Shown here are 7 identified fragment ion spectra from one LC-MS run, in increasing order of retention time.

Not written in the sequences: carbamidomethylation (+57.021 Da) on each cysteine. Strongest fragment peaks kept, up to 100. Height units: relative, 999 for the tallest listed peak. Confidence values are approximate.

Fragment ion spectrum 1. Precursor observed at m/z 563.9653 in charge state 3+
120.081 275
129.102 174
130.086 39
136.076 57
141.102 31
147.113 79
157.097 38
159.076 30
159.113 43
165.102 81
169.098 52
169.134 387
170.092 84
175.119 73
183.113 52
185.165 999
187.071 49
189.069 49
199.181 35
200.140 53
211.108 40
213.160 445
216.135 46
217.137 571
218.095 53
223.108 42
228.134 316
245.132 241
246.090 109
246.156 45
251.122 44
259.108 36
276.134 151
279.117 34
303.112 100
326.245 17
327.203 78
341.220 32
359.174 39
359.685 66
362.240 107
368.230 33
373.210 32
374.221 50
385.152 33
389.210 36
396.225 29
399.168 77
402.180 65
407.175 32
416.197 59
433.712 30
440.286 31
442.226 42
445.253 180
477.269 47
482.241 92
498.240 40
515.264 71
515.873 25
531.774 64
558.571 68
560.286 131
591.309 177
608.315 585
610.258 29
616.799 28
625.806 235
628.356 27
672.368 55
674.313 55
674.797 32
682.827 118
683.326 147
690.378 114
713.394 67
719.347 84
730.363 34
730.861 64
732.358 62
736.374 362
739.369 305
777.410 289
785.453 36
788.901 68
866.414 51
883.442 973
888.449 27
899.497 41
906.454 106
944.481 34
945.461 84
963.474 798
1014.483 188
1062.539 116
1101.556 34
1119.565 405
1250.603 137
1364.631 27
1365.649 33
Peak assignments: 129.102 y1-H2O, 130.086 y1-NH3, 147.113 y1, 157.097 internal-GV, 159.076 internal-GE-CO, 185.165 a2, 187.071 internal-GE, 189.069 internal-MG, 200.140 internal-LN-CO, 213.160 b2, 216.135 internal-SK, 218.095 internal-NM-CO, 228.134 internal-LN, 246.090 internal-NM, 303.112 internal-NMG, 326.245 b3, 327.203 internal-VLN, 359.174 internal-LNM, 362.240 y3, 389.210 y7²⁺, 402.180 internal-NMGV, 416.197 internal-LNMG, 440.286 b4, 477.269 y4, 482.241 y9²⁺, 531.774 y10²⁺, 560.286 y11²⁺, 591.309 y5, 616.799 y12-H2O²⁺, 625.806 y12²⁺, 672.368 y6-H2O, 674.313 y13-NH3²⁺, 682.827 y13²⁺, 683.326 y13²⁺ iso1, 690.378 y6, 730.363 y14-H2O²⁺, 730.861 y14-NH3²⁺, 739.369 y14²⁺, 777.410 y7, 788.901 y15²⁺, 888.449 y8-H2O, 906.454 y8, 945.461 y9-H2O, 963.474 y9, 1062.539 y10, 1101.556 y11-H2O, 1119.565 y11, 1250.603 y12
Suggested sequence: IVLNMGVGESVNDSKK
Assignment confidence: near certain

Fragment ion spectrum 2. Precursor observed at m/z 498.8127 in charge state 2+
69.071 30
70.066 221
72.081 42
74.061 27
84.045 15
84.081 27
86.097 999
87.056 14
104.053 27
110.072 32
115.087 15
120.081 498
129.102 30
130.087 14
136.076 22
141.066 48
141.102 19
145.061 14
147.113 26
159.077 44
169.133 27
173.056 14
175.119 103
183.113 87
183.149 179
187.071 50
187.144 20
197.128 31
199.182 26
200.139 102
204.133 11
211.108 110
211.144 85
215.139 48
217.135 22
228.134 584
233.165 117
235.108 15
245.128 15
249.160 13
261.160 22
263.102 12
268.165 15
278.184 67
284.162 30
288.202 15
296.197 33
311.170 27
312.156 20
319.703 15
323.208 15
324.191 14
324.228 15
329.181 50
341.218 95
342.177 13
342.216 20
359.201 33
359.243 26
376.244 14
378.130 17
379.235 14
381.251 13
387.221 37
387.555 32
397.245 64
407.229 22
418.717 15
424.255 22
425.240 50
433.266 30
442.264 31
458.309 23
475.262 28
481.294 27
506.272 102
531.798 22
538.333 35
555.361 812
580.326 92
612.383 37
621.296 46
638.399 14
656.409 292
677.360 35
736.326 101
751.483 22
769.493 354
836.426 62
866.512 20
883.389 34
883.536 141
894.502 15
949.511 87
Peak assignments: 70.066 Imm-P, 72.081 Imm-V, 74.061 Imm-T, 86.097 Imm-L/I, 87.056 Imm-N, 169.133 internal-PV-CO, 175.119 y1, 187.144 internal-LT-CO, 197.128 internal-PV, 200.139 a2, 211.108 b2-NH3, 215.139 internal-LT, 228.134 b2, 268.165 internal-PVA, 278.184 y5²⁺, 288.202 y2, 311.170 internal-NLT-H2O, 319.703 y6-H2O²⁺, 323.208 b3-H2O, 324.191 b3-NH3, 329.181 internal-NLT, 341.218 b3, 342.216 y3-NH3, 359.243 y3, 376.244 y7-H2O²⁺, 381.251 internal-PVAI, 424.255 b4-H2O, 425.240 b4-NH3, 433.266 y8-H2O²⁺, 442.264 b4, 458.309 y4, 538.333 y5-NH3, 555.361 y5, 656.409 y6, 751.483 y7-H2O, 769.493 y7, 866.512 y8-NH3, 883.536 y8
Suggested sequence: INLTPVAIR
Assignment confidence: near certain

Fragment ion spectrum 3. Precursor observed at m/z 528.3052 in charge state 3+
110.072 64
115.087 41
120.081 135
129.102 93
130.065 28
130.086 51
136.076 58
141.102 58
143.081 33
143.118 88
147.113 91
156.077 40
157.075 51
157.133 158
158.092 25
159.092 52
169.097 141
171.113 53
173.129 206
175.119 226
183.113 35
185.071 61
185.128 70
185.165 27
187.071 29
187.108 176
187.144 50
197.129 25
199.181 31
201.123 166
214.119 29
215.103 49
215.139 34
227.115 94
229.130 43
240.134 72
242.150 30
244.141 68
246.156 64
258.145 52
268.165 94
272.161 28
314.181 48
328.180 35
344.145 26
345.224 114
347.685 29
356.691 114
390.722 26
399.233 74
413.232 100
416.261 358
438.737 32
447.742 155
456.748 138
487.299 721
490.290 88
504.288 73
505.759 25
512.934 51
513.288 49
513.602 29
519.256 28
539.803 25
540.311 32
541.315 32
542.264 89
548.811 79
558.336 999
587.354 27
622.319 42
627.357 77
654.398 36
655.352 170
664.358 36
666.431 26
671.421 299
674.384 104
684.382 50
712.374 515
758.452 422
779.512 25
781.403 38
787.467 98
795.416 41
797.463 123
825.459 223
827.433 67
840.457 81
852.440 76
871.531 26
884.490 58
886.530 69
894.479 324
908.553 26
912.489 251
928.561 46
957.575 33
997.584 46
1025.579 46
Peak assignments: 115.087 internal-AA-CO, 143.081 internal-AA, 143.118 internal-GL-CO, 157.133 internal-LA-CO, 158.092 y1-NH3, 171.113 internal-GL, 173.129 internal-LS-CO, 175.119 y1, 183.113 internal-LS-H2O, 185.128 internal-LA, 201.123 internal-LS, 214.119 internal-AAA, 227.115 b2-NH3, 229.130 y2-NH3, 240.134 internal-SGL-H2O, 242.150 internal-AAV, 244.141 b2, 246.156 y2, 258.145 internal-SGL, 272.161 internal-SLA, 328.180 b7²⁺, 345.224 y3, 347.685 b8-H2O²⁺, 356.691 b8²⁺, 399.233 y4-NH3, 413.232 b9²⁺, 416.261 y4, 447.742 b10-H2O²⁺, 456.748 b10²⁺, 487.299 y5, 504.288 b11-H2O²⁺, 513.288 b11²⁺, 539.803 b12-H2O²⁺, 541.315 y6-NH3, 542.264 b6, 548.811 b12²⁺, 558.336 y6, 627.357 a7, 654.398 y7-NH3, 655.352 b7, 671.421 y7, 684.382 a8, 712.374 b8, 758.452 y8, 797.463 a9, 825.459 b9, 871.531 y9, 884.490 a10, 894.479 b10-H2O, 912.489 b10, 928.561 y10, 997.584 a11, 1025.579 b11
Suggested sequence: SRPGSGLGLSLAAAVAR
Assignment confidence: near certain

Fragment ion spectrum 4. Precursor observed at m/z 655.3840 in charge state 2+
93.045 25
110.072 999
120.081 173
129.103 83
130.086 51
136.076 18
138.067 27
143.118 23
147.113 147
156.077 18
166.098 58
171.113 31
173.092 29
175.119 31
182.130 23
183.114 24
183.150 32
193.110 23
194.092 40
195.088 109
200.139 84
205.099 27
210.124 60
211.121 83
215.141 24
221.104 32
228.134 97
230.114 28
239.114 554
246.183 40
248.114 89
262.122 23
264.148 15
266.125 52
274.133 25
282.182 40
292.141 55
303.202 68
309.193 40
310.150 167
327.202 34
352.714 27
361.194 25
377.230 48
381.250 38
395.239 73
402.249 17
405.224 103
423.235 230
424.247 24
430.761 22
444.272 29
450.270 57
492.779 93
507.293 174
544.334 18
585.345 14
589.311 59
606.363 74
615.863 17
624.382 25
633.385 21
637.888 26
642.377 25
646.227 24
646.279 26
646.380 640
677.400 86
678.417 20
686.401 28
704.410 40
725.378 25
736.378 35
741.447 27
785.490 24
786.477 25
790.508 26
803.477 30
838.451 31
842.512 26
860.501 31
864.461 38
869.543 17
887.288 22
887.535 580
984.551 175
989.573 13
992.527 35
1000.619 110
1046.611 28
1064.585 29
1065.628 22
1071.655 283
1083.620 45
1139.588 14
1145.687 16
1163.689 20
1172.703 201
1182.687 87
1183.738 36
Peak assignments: 110.072 Imm-H, 120.081 Imm-F, 129.103 y1-H2O, 130.086 y1-NH3, 143.118 internal-AV-CO, 147.113 y1, 171.113 internal-AV, 173.092 internal-TA, 205.099 internal-GF, 211.121 a2, 221.104 b2-H2O, 228.134 internal-AVG, 239.114 b2, 246.183 y2, 282.182 internal-ALP, 292.141 b3-H2O, 303.202 y3, 310.150 b3, 381.250 internal-PIAV, 395.239 a4, 405.224 b4-H2O, 423.235 b4, 444.272 y9²⁺, 450.270 y4, 507.293 y5, 606.363 y6, 646.380 precursor-H2O²⁺, 677.400 y7, 686.401 b7-H2O, 704.410 b7, 803.477 b8, 860.501 b9, 887.535 y9, 1000.619 y10, 1064.585 b11, 1071.655 y11, 1172.703 y12
Suggested sequence: HTALPIAVGFGVK
Assignment confidence: near certain

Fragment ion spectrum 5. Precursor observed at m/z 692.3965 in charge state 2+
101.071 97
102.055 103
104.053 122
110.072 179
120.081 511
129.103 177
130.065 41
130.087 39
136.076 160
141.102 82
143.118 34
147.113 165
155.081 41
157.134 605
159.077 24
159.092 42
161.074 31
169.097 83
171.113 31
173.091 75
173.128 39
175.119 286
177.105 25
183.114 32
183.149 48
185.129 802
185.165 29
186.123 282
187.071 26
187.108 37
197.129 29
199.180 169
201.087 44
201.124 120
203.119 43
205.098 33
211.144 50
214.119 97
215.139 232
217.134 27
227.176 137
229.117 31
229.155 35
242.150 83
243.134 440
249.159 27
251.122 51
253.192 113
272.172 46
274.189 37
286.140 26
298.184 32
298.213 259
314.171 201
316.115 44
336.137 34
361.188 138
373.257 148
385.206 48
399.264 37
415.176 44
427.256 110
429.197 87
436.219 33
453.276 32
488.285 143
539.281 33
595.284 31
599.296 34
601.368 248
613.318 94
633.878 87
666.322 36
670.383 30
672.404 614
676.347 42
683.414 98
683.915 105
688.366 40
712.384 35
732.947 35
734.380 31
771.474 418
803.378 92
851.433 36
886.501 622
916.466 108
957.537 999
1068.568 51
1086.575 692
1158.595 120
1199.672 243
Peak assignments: 102.055 Imm-E, 143.118 internal-VA-CO, 157.134 a2, 159.077 internal-AD-CO, 171.113 internal-VA, 173.091 internal-EA-CO, 175.119 y1, 185.129 b2, 187.071 internal-AD, 199.180 internal-LL-CO, 201.087 internal-EA, 201.124 internal-LD-CO, 215.139 internal-LE-CO, 227.176 internal-LL, 229.117 internal-LD, 243.134 internal-LE, 274.189 y2, 286.140 internal-ADV, 298.213 b3, 314.171 internal-LEA, 316.115 internal-EAD, 373.257 y3, 427.256 b4, 429.197 internal-LEAD, 488.285 y4, 601.368 y5, 613.318 b6, 672.404 y6, 712.384 b7, 771.474 y7, 886.501 y8, 957.537 y9, 1068.568 y10-H2O, 1086.575 y10, 1199.672 y11
Suggested sequence: ALLEADVALDVVR
Assignment confidence: near certain

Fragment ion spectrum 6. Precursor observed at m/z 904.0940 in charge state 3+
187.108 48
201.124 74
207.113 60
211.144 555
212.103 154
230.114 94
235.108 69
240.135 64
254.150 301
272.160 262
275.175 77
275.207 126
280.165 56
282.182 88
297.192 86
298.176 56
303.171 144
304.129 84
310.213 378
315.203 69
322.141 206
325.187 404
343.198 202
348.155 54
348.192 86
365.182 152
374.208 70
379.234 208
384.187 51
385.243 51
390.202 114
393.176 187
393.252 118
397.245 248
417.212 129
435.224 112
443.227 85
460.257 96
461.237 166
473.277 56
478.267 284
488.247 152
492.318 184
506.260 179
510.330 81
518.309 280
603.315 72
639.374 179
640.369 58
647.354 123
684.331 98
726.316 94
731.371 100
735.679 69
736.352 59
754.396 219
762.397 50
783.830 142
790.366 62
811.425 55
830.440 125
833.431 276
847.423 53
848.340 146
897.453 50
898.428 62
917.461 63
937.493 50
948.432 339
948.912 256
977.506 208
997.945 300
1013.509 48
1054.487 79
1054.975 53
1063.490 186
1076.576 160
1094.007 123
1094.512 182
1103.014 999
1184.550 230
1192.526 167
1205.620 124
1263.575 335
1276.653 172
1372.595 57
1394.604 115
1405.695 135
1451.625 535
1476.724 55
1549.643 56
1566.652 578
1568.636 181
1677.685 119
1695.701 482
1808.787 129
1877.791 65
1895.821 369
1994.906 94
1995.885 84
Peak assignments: 187.108 internal-VS, 201.124 internal-SI, 207.113 internal-AY-CO, 211.144 internal-PI, 235.108 internal-AY, 254.150 b3-H2O, 272.160 b3, 275.207 y2, 304.129 internal-SAY-H2O, 310.213 internal-PIV, 315.203 a4, 322.141 internal-SAY, 325.187 b4-H2O, 343.198 b4, 374.208 internal-YPI, 393.176 internal-ASAY, 397.245 internal-PIVS, 473.277 internal-YPIV, 478.267 a5, 488.247 b5-H2O, 506.260 b5, 510.330 internal-PIVSI, 518.309 y4, 603.315 b6, 639.374 internal-PIVSIE, 647.354 y5, 726.316 y12²⁺, 783.830 y13²⁺, 833.431 y6, 898.428 precursor-NH3³⁺, 997.945 y17²⁺, 1054.487 y18²⁺, 1063.490 y8, 1094.007 y19-H2O²⁺, 1094.512 y19-NH3²⁺, 1103.014 y19²⁺, 1184.550 y20²⁺, 1192.526 y9, 1263.575 y10, 1394.604 y11, 1451.625 y12, 1549.643 y13-NH3, 1566.652 y13, 1677.685 y14-H2O, 1695.701 y14, 1808.787 y15, 1877.791 y16-H2O, 1895.821 y16
Suggested sequence: LASAYPIVSIEDGMAEDDWEGWKK
Assignment confidence: near certain
Apparently also in the isolation window: GATTAEAEVFVQDLAER/2 at m/z 903.95, with 230.114 b3, 731.371 y6, 830.440 y7, 977.506 y8, 1076.576 y9, 1205.620 y10, 1276.653 y11, 1405.695 y12

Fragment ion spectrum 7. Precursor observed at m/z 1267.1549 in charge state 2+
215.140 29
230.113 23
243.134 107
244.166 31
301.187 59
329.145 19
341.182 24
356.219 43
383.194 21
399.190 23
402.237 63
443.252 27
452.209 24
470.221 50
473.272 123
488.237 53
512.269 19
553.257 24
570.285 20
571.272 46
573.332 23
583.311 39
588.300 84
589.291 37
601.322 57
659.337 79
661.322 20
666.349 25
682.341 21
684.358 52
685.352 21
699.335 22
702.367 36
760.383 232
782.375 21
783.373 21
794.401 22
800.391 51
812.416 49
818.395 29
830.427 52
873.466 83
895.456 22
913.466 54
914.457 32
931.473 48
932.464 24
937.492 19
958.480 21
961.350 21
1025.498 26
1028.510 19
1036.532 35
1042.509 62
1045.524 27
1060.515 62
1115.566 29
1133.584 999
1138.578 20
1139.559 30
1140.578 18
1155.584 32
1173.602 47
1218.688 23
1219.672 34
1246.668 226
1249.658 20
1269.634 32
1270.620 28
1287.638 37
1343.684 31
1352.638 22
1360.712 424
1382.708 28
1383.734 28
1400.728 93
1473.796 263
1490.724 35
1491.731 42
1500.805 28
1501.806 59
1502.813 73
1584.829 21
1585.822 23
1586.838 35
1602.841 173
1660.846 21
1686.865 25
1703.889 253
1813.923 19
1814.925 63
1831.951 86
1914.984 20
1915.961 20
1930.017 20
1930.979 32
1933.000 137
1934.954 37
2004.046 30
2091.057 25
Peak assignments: 215.140 a2, 230.113 internal-TQ, 243.134 b2, 244.166 y2, 301.187 y3, 356.219 b3, 402.237 y4, 443.252 b4, 473.272 y5, 512.269 b5-H2O, 570.285 y6-H2O, 571.272 y6-NH3, 583.311 b6-H2O, 588.300 y6, 601.322 b6, 659.337 y7, 661.322 internal-PYITAD, 684.358 b7-H2O, 702.367 b7, 760.383 y8, 812.416 b8-H2O, 830.427 b8, 873.466 y9, 913.466 b9-H2O, 931.473 b9, 958.480 y18-NH3²⁺, 1036.532 y10, 1042.509 b10-H2O, 1060.515 b10, 1115.566 y11-H2O, 1133.584 y11, 1155.584 b11-H2O, 1173.602 b11, 1246.668 y12, 1269.634 b12-H2O, 1270.620 b12-NH3, 1287.638 b12, 1343.684 y13-NH3, 1360.712 y13, 1382.708 b13-H2O, 1400.728 b13, 1473.796 y14, 1584.829 y15-H2O, 1585.822 y15-NH3, 1586.838 y15-NH3 iso1, 1602.841 y15, 1660.846 b15, 1686.865 y16-NH3, 1703.889 y16, 1813.923 y17-H2O, 1814.925 y17-NH3, 1831.951 y17, 1914.984 y18-H2O, 1915.961 y18-NH3, 1933.000 y18, 2004.046 y19, 2091.057 y20
Suggested sequence: IELSSATQTEINLPYITADATGPK
Assignment confidence: near certain

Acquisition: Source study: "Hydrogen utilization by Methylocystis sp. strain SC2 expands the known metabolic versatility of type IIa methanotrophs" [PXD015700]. This sample is of Methylocystis hydrogenophila origin. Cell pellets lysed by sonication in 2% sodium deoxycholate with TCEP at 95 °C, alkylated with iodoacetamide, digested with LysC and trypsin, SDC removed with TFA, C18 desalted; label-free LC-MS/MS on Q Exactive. Proteins were digested with trypsin. Mass spectrometer used: Q Exactive.